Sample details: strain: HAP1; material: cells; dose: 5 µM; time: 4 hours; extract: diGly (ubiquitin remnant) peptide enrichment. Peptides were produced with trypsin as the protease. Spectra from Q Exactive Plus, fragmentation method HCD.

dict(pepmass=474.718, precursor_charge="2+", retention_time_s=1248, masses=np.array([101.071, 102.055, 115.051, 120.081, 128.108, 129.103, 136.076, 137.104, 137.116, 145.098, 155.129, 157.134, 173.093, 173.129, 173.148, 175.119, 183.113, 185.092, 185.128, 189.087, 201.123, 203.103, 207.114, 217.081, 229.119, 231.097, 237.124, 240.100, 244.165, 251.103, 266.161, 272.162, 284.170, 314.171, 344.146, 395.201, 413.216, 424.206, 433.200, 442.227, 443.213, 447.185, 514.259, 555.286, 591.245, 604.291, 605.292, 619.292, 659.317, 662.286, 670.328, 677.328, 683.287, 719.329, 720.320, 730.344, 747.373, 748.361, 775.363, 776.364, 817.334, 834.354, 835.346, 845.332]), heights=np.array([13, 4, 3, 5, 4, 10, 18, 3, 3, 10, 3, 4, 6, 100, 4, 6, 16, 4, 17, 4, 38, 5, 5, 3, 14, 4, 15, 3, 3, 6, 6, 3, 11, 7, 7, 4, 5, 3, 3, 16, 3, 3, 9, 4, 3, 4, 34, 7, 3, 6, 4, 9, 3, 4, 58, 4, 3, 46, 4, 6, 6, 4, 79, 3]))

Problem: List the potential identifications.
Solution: {"LDDYQER(+10.01)": "confident, 99%"}

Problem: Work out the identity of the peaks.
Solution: 101.071 [Q immonium], 102.055 [E immonium], 136.076 [Y immonium], 185.128 [y1+], 201.123 [a2+], 229.119 [b2+], 314.171 [y2+], 344.146 [b3+], 442.227 [y3+], 605.292 [y4+], 720.320 [y5+], 817.334 [y6-H2O+], 835.346 [y6+]